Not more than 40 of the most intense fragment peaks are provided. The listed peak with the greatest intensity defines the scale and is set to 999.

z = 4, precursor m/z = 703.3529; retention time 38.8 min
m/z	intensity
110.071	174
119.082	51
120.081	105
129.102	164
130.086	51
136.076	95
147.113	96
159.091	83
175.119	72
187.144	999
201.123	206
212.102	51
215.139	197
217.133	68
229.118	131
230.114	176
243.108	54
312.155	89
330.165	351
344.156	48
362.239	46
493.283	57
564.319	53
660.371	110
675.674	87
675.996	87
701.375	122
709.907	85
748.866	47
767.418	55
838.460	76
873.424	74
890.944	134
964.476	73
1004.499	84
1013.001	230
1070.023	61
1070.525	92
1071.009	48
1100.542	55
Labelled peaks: 147.113 y1, 362.239 y3, 493.283 y4, 564.319 y5, 701.375 y6, 873.424 y8, 1100.542 y11, 748.866 y15 2+, 890.944 y18 2+, 964.476 y19 2+, 1013.001 y20 2+, 675.674 y20 3+, 1070.023 y21 2+, 215.139 b2, 330.165 b3, 129.102 y1-H2O, 130.086 y1-NH3, 312.155 b3-H2O, 1070.525 b10-NH3, 187.144 a2, 201.123 int ID-CO, 212.102 int NP, 229.118 int ID, 230.114 int TQ, 243.108 int QN, 344.156 int TQN, 110.071 H immonium, 120.081 F immonium
Peptide: TIDLTQNPFGNLGHTTGGLGDHAMSKK
Assignment confidence: firm, 99%
Mods: none; Chemical formula: C120H192N36O40S; Theoretical neutral mass: 2809.3817 Da; Cleavages seen: 14 of 26; Measured neutral mass: 2809.382 Da

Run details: How were the ions fragmented? By HCD. Sample: chemically synthesised peptides.